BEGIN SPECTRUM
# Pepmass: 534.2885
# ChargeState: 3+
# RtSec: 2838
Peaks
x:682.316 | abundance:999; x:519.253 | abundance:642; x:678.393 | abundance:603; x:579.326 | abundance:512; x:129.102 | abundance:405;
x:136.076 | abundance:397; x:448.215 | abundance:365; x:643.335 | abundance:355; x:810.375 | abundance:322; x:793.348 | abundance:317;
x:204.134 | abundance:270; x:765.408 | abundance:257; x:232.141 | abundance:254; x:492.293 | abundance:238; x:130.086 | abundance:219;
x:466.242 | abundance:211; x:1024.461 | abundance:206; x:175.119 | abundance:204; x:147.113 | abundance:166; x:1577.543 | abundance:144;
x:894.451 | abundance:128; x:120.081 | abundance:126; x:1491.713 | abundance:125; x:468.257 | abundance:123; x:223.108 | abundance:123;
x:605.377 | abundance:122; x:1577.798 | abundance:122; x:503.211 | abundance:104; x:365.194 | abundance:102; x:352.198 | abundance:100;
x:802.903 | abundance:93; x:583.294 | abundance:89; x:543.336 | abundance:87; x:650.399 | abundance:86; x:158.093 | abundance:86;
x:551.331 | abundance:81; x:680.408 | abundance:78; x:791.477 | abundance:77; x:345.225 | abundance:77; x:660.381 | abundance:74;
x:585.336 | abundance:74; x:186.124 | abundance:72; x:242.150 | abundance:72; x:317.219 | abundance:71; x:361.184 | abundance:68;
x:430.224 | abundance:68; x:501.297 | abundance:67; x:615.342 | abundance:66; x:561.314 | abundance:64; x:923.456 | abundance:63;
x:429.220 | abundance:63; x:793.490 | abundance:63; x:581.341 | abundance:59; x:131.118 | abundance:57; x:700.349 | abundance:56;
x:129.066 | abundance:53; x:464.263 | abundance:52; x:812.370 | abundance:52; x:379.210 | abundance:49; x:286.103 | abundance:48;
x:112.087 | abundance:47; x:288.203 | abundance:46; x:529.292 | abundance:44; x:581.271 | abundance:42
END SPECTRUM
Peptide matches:
* TLHNLVIQYASEGR: 99%
PTMs: none
Calculated mass: 1599.8369 Da
Mass error: +4.2 ppm
Ions assigned: 112.087 immonium R-NH3, 136.076 immonium Y, 158.093 y1-NH3, 175.119 y1, 232.141 y2, 242.150 internal IQ, 352.198 b3, 361.184 y3, 365.194 internal LHN, 448.215 y4, 464.263 internal HNLV, 466.242 b4, 519.253 y5, 551.331 a5, 561.314 b5-H2O, 579.326 b5, 650.399 a6, 660.381 b6-H2O, 678.393 b6, 682.316 y6, 791.477 b7, 793.348 y7-NH3, 810.375 y7, 923.456 y8
Further peaks fit a co-eluting peptide: RLC[Carbamidomethyl]VNHEDVRPDIVLLGK (4+), giving 147.113 y1, 204.134 y2, 317.219 y3, 430.224 b3, 529.292 b4, 643.335 b5, 1024.461 b8, 1491.713 b12

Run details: Species of origin: Schistosoma mansoni. The sample: material: esophageal fragment; time: adult, 45 days after mouse infection. The digest was prepared with trypsin.